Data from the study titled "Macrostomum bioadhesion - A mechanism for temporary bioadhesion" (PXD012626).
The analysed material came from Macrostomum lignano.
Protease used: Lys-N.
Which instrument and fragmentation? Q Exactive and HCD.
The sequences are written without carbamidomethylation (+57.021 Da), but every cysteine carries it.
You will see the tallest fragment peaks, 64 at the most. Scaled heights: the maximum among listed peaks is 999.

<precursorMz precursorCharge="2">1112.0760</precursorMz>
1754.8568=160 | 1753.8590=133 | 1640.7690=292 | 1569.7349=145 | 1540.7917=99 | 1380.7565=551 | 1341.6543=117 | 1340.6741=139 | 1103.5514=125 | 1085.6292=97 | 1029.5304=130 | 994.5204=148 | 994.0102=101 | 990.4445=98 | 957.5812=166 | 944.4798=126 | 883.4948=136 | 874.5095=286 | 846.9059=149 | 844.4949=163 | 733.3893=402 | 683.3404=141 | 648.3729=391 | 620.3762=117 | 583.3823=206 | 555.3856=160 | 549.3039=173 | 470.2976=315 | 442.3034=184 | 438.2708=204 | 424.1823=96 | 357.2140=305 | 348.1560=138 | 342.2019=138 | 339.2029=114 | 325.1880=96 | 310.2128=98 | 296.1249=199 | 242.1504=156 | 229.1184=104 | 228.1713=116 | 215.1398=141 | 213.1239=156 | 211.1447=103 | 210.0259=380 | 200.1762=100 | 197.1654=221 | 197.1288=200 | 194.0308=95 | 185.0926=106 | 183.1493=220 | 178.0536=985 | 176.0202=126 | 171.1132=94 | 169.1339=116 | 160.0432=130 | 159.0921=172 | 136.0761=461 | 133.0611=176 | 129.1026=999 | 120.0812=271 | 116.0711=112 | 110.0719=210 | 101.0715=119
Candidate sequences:
- KVEIIANDQGNRTTPSYVAF	99%
Calculated mass: 2222.1331 Da
Matched intensity: 36%
Cleavages seen: 10 of 19
Observed mass: 2222.137 Da
Cleavage: one end was not made by the enzyme
Labelled peaks:
imm(Q) 101.0715
imm(F) 120.0812
imm(Y) 136.0761
a2 200.1762
b2-17 211.1447
b2 228.1713
b3-18 339.2029
int(VEI) 342.2019
int(PSY) 348.1560
b3 357.2140
a4 442.3034
b4 470.2976
a5 555.3856
b5 583.3823
y6 683.3404
b8 883.4948
b17(2+) 944.4798
b18(2+) 994.0102
b9-17 994.5204
b19(2+) 1029.5304
prec-17(2+) 1103.5514
y12 1340.6741
b14 1540.7917
y14 1569.7349
y15 1640.7690
y16 1753.8590
y16 M+1 1754.8568